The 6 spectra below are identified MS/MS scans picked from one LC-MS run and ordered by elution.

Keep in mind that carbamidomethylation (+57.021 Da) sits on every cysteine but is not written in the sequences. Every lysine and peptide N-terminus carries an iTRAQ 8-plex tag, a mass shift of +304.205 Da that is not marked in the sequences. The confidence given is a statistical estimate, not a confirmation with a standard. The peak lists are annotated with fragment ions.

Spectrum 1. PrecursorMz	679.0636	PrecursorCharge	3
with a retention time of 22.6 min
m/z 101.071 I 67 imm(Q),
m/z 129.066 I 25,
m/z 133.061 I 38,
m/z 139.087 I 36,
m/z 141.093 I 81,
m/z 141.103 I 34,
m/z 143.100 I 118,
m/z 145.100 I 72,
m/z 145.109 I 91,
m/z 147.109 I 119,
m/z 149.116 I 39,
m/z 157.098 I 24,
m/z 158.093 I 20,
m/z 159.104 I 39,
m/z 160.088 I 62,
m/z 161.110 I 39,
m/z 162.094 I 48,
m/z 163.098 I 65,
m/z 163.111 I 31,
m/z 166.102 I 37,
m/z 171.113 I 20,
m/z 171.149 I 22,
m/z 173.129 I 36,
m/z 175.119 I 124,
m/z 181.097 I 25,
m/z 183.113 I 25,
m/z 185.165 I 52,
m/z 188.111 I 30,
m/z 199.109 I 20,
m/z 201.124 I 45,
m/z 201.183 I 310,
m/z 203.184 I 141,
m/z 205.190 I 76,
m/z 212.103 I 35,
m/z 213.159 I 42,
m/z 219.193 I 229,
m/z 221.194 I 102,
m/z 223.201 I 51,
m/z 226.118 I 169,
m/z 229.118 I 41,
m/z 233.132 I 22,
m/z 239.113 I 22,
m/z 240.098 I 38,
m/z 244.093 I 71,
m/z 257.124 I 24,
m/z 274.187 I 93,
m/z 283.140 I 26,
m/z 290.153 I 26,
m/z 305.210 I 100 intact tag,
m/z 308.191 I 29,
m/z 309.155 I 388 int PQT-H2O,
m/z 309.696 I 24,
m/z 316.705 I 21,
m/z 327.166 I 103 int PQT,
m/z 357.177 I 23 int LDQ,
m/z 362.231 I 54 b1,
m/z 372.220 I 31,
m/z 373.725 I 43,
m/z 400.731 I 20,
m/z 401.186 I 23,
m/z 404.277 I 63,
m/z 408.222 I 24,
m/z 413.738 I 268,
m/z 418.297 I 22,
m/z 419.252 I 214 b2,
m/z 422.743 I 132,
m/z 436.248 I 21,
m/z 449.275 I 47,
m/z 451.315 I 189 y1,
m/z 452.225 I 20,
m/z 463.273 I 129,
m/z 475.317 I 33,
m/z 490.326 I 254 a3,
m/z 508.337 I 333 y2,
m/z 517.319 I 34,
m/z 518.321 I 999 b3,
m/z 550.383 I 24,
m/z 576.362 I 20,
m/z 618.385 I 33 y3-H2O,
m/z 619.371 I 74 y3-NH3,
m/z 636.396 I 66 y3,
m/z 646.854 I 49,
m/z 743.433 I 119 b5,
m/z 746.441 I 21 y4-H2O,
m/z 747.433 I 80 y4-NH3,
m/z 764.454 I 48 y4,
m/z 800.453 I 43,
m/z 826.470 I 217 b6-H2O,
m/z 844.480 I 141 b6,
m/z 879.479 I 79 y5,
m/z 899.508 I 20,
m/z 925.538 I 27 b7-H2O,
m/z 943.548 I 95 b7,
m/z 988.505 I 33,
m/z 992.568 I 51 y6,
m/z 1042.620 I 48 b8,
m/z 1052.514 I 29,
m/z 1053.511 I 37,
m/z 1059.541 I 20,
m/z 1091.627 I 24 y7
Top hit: GGVPQTVVLDQQGK via the M+1 peak (0.99)
Modifications: only the fixed ones; Calculated monoisotopic mass: 2033.1731 Da; Cleavages seen: 12 of 13; Species: Microcystis aeruginosa; Neutral mass: 2034.169 Da (M+1 peak)

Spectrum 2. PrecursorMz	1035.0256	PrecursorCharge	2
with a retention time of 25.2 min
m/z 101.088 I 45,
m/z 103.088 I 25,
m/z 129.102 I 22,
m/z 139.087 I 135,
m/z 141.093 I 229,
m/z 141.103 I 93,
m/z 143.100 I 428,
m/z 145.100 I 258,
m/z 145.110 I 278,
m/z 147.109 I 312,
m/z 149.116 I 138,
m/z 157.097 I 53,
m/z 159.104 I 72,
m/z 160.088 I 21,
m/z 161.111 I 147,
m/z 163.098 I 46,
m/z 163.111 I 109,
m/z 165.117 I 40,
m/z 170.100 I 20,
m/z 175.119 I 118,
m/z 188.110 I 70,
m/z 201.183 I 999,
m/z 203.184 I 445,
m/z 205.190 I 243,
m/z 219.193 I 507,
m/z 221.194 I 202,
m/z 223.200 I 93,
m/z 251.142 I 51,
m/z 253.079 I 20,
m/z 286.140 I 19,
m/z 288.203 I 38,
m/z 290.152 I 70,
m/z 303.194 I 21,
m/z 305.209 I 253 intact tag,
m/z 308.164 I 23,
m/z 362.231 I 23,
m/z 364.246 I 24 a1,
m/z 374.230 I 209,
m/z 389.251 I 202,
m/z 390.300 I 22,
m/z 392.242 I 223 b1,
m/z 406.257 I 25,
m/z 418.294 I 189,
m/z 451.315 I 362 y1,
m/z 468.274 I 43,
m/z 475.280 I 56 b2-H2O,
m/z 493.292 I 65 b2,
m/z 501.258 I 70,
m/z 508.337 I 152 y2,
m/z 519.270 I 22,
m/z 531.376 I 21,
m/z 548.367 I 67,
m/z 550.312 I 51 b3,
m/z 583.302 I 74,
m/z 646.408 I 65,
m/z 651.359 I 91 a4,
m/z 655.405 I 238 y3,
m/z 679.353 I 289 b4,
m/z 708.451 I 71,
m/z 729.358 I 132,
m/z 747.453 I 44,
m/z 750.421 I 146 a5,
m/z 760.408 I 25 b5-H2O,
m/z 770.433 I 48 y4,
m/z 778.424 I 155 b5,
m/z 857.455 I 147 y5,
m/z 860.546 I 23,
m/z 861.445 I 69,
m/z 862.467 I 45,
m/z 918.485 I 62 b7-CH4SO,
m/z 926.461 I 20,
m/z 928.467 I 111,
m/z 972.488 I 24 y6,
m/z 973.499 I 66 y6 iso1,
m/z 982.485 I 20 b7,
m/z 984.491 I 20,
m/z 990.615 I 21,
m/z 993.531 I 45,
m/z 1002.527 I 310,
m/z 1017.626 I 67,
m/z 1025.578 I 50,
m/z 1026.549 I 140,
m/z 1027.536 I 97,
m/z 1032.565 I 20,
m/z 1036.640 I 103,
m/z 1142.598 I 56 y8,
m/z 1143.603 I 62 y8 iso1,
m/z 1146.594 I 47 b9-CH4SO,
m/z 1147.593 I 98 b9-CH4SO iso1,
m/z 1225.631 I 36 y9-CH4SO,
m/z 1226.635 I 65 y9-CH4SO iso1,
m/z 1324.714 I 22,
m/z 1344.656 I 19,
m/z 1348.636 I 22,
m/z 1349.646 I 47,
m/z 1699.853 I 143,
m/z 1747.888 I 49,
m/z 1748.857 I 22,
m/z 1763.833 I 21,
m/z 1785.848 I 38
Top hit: STGEVM[Oxidation]GIDSDFGK via the M+2 peak (0.99)
Modifications: oxidation on M6; Calculated monoisotopic mass: 2066.0451 Da; Cleavages seen: 13 of 13; Species: Microcystis aeruginosa; Neutral mass: 2068.037 Da (M+2 peak)

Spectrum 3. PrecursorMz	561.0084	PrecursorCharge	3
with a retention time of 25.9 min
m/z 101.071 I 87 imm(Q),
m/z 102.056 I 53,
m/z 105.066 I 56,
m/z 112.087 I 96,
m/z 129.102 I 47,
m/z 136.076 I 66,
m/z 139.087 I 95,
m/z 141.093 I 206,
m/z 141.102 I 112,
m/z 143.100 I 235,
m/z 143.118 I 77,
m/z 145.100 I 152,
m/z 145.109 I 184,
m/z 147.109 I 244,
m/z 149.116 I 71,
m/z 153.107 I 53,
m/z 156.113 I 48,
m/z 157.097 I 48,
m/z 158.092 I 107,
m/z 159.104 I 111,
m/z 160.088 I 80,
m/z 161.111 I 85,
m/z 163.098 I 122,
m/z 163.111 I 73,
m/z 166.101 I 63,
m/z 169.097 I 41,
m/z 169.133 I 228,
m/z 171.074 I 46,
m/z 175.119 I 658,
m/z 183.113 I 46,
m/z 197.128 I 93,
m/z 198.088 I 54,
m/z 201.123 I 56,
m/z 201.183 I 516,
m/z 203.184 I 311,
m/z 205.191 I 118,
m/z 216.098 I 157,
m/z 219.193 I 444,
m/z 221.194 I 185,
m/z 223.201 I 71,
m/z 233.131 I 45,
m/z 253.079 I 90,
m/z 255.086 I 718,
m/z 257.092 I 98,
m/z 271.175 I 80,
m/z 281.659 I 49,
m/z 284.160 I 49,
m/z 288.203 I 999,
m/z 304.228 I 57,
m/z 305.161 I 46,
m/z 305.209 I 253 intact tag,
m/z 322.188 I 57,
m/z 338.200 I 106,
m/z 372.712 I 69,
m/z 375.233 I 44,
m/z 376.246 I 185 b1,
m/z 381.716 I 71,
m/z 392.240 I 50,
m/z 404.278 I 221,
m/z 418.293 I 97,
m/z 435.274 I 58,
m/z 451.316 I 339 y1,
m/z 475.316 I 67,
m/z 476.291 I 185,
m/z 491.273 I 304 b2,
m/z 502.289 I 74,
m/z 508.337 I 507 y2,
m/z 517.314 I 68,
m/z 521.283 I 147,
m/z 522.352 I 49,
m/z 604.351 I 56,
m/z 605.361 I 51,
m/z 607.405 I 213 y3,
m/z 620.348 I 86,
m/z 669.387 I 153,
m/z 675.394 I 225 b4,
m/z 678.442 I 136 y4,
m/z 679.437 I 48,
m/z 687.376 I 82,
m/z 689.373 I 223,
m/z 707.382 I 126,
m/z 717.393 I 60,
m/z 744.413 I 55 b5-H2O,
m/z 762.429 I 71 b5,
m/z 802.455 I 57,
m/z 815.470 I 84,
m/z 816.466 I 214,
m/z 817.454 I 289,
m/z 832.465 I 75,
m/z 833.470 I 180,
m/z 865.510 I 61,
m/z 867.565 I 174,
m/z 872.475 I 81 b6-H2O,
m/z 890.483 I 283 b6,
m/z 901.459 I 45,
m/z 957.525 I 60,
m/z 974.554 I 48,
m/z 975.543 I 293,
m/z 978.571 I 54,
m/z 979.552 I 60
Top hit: AN[Deamidated]AISQLAVGK (0.99)
Modifications: deamidation on N2; Calculated monoisotopic mass: 1680.0031 Da; Cleavages seen: 9 of 10; Species: Microcystis aeruginosa; Neutral mass: 1680.003 Da

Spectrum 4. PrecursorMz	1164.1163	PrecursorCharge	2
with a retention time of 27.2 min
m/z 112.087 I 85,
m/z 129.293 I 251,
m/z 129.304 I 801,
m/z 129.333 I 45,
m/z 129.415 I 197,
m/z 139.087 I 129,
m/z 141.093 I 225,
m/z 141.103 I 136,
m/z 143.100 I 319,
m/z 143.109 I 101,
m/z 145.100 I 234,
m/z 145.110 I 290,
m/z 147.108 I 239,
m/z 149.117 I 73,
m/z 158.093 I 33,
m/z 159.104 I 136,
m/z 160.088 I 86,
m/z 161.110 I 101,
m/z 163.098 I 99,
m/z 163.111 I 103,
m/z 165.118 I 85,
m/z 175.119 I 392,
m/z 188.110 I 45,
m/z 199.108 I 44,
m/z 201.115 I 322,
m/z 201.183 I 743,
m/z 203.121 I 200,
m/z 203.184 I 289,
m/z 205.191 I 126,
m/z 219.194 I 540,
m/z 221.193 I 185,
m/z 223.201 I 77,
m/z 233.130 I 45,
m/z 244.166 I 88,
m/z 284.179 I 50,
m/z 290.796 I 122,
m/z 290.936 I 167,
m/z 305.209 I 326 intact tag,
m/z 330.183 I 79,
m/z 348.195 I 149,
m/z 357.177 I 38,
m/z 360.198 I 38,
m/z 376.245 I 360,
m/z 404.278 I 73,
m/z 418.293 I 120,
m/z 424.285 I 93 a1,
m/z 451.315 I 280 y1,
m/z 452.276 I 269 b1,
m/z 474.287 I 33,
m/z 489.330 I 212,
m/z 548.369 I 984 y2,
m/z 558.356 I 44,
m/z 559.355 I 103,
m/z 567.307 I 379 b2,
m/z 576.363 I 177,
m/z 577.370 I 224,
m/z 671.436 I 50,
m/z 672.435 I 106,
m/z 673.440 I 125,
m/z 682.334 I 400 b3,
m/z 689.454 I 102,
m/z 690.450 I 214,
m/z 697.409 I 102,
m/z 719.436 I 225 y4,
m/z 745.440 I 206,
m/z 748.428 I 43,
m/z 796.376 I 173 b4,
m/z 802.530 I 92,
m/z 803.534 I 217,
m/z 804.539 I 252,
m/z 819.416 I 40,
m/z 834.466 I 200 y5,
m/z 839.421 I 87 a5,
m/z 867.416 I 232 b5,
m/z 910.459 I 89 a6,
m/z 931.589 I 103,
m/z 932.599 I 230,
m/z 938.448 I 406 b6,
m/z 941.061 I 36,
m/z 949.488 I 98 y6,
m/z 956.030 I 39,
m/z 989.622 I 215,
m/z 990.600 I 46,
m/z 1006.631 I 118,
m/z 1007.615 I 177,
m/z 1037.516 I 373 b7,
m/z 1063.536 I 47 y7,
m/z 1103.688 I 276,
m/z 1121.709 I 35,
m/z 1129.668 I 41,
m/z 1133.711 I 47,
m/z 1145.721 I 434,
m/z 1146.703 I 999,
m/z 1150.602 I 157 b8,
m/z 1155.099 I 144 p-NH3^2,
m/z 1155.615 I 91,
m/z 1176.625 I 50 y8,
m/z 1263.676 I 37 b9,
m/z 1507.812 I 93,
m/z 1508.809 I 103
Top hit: FDDNAAVIINN[Deamidated]DGNPK via the M+1 peak (0.90)
Modifications: deamidation on N11; Calculated monoisotopic mass: 2325.2062 Da; Cleavages seen: 14 of 15; Species: Microcystis aeruginosa; Neutral mass: 2326.218 Da (M+1 peak)

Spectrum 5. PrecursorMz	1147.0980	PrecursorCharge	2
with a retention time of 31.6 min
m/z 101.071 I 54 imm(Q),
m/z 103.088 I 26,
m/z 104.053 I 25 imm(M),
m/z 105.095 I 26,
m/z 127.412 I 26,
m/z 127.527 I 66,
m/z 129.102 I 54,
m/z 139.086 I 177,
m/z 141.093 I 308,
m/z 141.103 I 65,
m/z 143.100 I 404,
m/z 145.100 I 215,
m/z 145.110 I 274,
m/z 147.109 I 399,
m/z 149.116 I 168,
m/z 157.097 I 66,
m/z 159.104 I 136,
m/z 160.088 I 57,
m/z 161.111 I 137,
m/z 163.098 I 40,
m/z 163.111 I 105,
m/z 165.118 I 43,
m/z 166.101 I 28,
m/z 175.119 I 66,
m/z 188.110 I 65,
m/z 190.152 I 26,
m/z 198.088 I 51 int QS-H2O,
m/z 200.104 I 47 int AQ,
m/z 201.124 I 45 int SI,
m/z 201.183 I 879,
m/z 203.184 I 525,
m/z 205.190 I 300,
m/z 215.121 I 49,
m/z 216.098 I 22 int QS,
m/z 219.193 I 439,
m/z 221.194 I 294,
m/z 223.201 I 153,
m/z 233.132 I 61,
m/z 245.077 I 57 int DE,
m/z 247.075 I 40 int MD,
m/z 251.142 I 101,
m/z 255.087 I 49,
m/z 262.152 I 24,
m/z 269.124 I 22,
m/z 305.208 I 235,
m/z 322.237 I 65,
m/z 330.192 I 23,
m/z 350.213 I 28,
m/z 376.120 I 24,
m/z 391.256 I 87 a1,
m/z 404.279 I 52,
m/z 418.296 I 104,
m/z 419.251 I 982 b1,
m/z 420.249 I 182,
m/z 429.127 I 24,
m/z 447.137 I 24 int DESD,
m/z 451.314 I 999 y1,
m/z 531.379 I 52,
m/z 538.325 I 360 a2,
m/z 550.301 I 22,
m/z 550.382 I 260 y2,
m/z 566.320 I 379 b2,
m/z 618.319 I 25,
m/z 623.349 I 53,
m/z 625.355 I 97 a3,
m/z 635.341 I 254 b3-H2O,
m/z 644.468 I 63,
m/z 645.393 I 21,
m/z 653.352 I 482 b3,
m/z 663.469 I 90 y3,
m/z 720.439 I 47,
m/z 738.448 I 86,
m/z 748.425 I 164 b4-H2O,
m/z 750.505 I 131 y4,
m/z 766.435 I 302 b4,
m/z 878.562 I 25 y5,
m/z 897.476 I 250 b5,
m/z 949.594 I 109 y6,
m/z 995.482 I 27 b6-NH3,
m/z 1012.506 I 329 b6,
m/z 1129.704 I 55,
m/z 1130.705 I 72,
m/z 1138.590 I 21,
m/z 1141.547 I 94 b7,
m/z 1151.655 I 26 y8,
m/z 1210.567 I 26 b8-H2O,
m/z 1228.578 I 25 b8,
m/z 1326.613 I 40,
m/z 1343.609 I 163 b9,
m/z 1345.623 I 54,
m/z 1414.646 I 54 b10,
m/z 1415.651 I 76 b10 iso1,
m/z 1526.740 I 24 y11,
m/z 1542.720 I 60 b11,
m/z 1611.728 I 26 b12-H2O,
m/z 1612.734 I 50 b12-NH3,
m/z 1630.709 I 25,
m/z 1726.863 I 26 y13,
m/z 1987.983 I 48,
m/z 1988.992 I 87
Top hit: NFSIMDESDAQSLVK via the M+1 peak (0.99)
Modifications: only the fixed ones; Calculated monoisotopic mass: 2291.1929 Da; Cleavages seen: 14 of 14; Species: Microcystis aeruginosa; Neutral mass: 2292.181 Da (M+1 peak)

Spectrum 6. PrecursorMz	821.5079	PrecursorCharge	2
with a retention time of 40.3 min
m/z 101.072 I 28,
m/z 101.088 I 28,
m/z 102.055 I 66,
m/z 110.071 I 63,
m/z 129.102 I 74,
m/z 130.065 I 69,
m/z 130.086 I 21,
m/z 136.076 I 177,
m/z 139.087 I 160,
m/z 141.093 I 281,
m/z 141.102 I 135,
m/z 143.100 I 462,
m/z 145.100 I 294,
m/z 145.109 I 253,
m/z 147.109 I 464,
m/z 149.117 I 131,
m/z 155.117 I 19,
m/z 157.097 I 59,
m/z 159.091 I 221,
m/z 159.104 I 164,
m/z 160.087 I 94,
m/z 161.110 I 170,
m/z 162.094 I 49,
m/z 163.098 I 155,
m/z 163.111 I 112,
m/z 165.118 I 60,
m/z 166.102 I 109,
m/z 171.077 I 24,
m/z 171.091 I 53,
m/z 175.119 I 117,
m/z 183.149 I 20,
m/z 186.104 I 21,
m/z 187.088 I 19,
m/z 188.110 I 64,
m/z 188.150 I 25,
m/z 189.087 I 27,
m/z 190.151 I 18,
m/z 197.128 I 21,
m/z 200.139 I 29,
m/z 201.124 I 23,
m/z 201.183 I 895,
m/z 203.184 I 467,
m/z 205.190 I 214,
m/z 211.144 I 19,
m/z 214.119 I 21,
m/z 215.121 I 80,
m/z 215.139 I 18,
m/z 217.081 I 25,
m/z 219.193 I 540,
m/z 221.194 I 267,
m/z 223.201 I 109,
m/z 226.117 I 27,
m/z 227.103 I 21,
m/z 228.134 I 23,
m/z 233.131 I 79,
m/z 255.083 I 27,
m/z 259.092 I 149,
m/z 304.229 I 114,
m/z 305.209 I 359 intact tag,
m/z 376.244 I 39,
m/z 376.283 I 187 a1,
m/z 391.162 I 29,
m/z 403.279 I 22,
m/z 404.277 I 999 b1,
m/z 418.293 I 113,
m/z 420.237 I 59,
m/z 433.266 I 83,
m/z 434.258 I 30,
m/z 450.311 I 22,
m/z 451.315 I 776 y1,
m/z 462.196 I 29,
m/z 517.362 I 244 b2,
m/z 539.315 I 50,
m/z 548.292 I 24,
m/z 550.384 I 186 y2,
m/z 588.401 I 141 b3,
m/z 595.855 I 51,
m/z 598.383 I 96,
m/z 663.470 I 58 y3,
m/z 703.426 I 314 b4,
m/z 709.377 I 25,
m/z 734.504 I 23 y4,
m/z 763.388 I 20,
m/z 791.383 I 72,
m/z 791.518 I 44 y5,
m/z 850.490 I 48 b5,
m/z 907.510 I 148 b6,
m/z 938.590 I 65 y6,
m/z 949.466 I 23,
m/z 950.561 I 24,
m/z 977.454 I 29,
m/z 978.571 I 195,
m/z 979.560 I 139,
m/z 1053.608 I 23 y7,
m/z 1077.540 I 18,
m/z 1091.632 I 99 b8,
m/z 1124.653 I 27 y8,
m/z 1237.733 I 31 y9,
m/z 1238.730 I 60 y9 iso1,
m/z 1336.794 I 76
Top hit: VLADFGAIVK via the M+1 peak (0.99)
Modifications: only the fixed ones; Calculated monoisotopic mass: 1640.0123 Da; Cleavages seen: 9 of 9; Species: Microcystis aeruginosa; Neutral mass: 1641.001 Da (M+1 peak)

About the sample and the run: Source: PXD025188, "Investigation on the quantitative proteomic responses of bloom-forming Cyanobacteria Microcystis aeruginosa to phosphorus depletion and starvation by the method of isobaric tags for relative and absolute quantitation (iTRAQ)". Taxonomy: Microcystis aeruginosa. Cells ground in liquid nitrogen, TCA/acetone precipitation, SDT lysis, FASP trypsin digestion, 8-plex iTRAQ labelling, pooled, SCX fractionation into 15 fractions, C18 nanoLC-MS/MS (60 min) on Q Exactive, positive mode, top-10 HCD. The sample: strain: FACHB-905; material: cells; medium: BG-11 with varied phosphorus; time: 7 days; mixed conditions: phosphorus 5.4 mg/L (2 replicates), 0.054 mg/L (3 replicates), 0 mg/L (3 replicates); fraction: SCX fraction 5. Protease: trypsin. Fragmentation by HCD; spectra measured on Q Exactive HF.